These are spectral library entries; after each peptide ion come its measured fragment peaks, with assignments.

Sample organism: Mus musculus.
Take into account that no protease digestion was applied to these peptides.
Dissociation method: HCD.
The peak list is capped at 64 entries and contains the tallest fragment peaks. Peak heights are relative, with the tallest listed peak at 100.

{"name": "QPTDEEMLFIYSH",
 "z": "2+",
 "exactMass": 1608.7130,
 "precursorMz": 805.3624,
 "mz_values": [110.072,120.081,126.022,129.103,136.076,156.077,159.092,162.022,179.049,179.143,181.045,184.074,184.170,217.082,225.099,233.059,233.129,243.109,254.150,261.124,272.176,278.150,300.163,300.171,308.092,310.087,325.158,329.146,337.253,350.151,389.219,406.173,417.214,419.208,425.167,447.203,460.379,462.268,480.279,504.225,519.257,532.293,554.210,560.288,575.300,589.314,603.294,612.348,617.309,635.319,635.653,649.335,659.322,666.325,675.321,683.253,688.383,692.866,716.378,779.410,796.359,984.553,1073.463,1186.548],
 "intensity_values": [16,13,12,10,10,37,14,14,70,6,6,11,6,8,8,16,30,23,7,55,13,18,10,29,100,11,8,11,5,5,23,17,5,6,10,88,16,8,9,24,7,16,5,47,17,6,27,7,17,18,5,73,5,8,5,8,14,6,22,5,12,6,7,6],
 "annotation": ["Imm-H","Imm-F","","","Imm-Y","y1","","","","","","","","","y2-H2O","","","y2","","","","","","","","","","","","","","y3","","","b4-NH3","","","","","","y4","","b5-NH3","","","","","","","","","","","y5","","b6-NH3","","","","y6","parent-H2O^2","","b9-H2O","b10-H2O"]}
Confidence: very strong, 99%

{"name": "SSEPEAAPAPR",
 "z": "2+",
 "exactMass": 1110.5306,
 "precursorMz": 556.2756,
 "mz_values": [101.071,102.055,109.065,110.072,111.081,115.076,116.071,120.081,123.081,129.066,129.102,130.050,136.062,136.076,137.096,139.075,141.066,142.026,145.061,147.076,148.060,151.075,153.055,154.123,157.061,159.065,167.070,169.086,171.065,175.071,184.073,185.081,187.071,197.081,197.128,198.053,199.071,199.097,199.108,209.092,213.123,215.091,215.139,216.063,217.082,227.103,255.145,272.172,286.103,298.140,299.190,338.135,369.177,379.139,397.150,404.719,409.172,415.160,440.262,447.585,511.299,582.336,711.378,808.431],
 "intensity_values": [5,38,6,9,5,10,8,5,6,9,28,10,5,9,5,6,4,9,8,12,7,5,5,5,24,11,5,5,9,13,31,8,6,9,5,5,10,11,18,7,9,5,28,8,5,23,5,5,29,15,5,7,11,9,12,100,9,12,58,5,21,40,19,84],
 "annotation": ["","Imm-E","","","","","","","","","","","","","","","","","","a2","","","","","b2-H2O","","","","","b2","","","","","","","internal-SE-H2O","","internal-EP-CO","internal-EP-H2O","","","","","internal-SE","internal-EP","y2-NH3","y2","b3-H2O","internal-PEA","","","internal-PEAA","","","y8^2","","","y4","","y5","y6","y7","y8"]}
Confidence: very strong, 99%

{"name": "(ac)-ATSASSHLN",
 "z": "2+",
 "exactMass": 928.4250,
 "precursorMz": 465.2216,
 "mz_values": [110.072,114.056,116.071,120.081,129.103,130.050,131.082,132.045,133.061,136.076,143.082,145.061,147.113,153.066,155.082,156.077,159.077,161.092,162.022,169.098,171.077,177.033,179.049,182.082,184.074,187.108,189.087,197.093,213.124,215.103,215.140,224.092,225.099,233.060,242.114,246.145,251.151,256.130,266.114,284.125,294.120,308.092,312.131,319.649,324.641,333.646,337.151,338.183,344.242,355.162,377.678,383.168,383.205,390.686,425.215,468.258,470.201,470.237,496.252,557.269,583.285,601.320,628.306,715.338],
 "intensity_values": [74,27,47,27,100,48,21,20,72,34,20,63,15,16,37,19,24,52,18,21,43,16,44,18,26,21,40,78,15,56,15,17,30,14,19,24,34,51,91,96,15,28,56,18,14,31,22,16,20,33,16,28,40,27,40,18,20,21,42,74,25,19,80,46],
 "annotation": ["Imm-H","b1","","","","","","","y1","","","","","","","","","","","","","","","","","a2","","b2-H2O","","b2","","","","","","y2","","","","b3-H2O","internal-SSH-H2O","","internal-SSH","","","b7-H2O^2","","internal-SHL","","b4-H2O","","internal-ASSH","y3","","internal-SSHL","","","y4","","y5","","","y6","y7"]}
Confidence: very strong, 99%

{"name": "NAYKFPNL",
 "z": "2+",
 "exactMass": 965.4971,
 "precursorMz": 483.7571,
 "mz_values": [107.086,109.065,109.102,110.072,113.060,113.072,120.081,121.102,123.081,123.117,129.103,130.050,130.066,132.102,136.076,137.096,139.076,141.066,153.091,158.093,159.092,159.117,162.022,165.091,169.086,173.093,177.128,179.049,179.107,184.074,186.088,193.123,195.102,209.118,209.140,212.103,233.060,234.178,237.135,245.093,246.145,253.196,270.145,271.206,279.142,289.217,292.166,297.152,302.197,308.092,326.172,337.158,343.198,349.151,439.235,447.239,490.267,497.257,510.272,520.256,618.362,624.315,718.437,781.426],
 "intensity_values": [10,12,10,16,11,12,22,11,19,10,39,12,10,28,39,8,13,31,9,100,18,13,16,8,11,20,11,33,11,21,37,8,9,8,18,24,9,48,15,9,12,22,14,27,27,17,15,16,9,11,13,11,66,16,15,10,24,9,9,8,16,12,11,19],
 "annotation": ["","","","","","","Imm-F","","","","","","","y1","Imm-Y","","","","","a2","","","","","","","","","","","b2","","","","","","","","","","y2","","","","","","","","","","y3-NH3","","y3","b3","internal-YKF","","y4","","internal-AYKF","","y5","b5","","y6"]}
Confidence: very strong, 99%